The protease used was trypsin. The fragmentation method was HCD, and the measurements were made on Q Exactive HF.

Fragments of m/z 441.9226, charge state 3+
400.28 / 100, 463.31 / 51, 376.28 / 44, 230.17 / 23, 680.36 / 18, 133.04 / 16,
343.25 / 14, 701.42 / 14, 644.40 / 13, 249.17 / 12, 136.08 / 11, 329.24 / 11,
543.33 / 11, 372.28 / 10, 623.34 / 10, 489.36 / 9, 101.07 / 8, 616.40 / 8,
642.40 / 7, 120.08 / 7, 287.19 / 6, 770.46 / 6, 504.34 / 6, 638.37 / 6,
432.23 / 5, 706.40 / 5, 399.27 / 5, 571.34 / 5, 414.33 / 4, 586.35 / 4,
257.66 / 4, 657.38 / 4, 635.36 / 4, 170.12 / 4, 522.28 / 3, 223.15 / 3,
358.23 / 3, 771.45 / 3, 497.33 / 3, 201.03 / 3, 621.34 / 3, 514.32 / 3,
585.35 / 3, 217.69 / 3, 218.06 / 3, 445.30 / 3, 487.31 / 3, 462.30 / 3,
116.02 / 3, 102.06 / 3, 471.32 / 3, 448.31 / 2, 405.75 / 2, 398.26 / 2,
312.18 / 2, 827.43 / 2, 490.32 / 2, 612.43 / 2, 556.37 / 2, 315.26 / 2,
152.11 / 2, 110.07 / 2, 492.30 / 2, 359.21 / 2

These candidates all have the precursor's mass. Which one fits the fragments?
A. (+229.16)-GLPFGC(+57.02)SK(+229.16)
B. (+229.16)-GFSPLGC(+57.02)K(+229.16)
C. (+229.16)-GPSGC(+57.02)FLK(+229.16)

A, peptide (+229.16)-GLPFGC(+57.02)SK(+229.16). Match counts for b and y ions: 11 for A, 3 for B and 3 for C.

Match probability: 99%
Fragment ions:
- 376.28: y1
- 463.31: y2
- 623.34: y3
- 312.18: y3^2
- 680.36: y4
- 827.43: y5
- 287.19: b1
- 400.28: b2
- 497.33: b3
- 644.40: b4
- 701.42: b5
- 445.30: y2-18
- 223.15: y2-18^2
- 372.28: a2
- 616.40: a4
- 218.06: GC(+57.02) internal
- 120.08: imm(F)
- 133.04: imm(C(cam))
- 230.17: whole tag